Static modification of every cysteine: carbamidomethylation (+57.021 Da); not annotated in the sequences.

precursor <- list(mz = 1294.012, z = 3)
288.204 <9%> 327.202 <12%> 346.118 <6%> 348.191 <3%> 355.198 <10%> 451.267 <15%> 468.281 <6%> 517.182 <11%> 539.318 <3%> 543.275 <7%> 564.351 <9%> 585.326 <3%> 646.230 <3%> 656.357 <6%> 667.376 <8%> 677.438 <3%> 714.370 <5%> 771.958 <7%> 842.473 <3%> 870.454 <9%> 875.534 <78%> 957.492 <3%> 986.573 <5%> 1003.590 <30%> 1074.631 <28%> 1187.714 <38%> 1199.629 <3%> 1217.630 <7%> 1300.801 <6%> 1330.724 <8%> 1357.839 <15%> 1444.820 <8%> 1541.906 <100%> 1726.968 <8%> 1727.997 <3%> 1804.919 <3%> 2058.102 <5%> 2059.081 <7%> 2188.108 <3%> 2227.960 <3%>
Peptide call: DVLKEEGVSFLINTFEGGGCGQPSGILAQPTLLYLR isolated at M+1, 0.80 or DVLKEEGVSFLIN(+0.98)TFEGGGCGQPSGILAQPTLLYLR, 0.05
Protein: DNA-dependent protein kinase catalytic subunit (PRKDC, P78527) | Location: 1210-1245 | Organism: Homo sapiens
Labelled peaks (first sequence):
288.204,y2
451.267,y3
564.351,y4
677.438,y5
875.534,y7
1003.590,y8
1074.631,y9
1187.714,y10
1300.801,y11
1357.839,y12
1541.906,y14
1726.968,y16
2058.102,y20
585.326,b5
714.370,b6
870.454,b8
957.492,b9
1217.630,b11
1330.724,b12
986.573,y8-NH3
1199.629,b11-H2O
1804.919,b16-NH3
346.118,int CGQ
348.191,int SFL
355.198,int PSGI
468.281,int PSGIL
539.318,int PSGILA

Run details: Derived from Homo sapiens. Proteolysis: trypsin. Note that the data were acquired on Q Exactive with HCD fragmentation.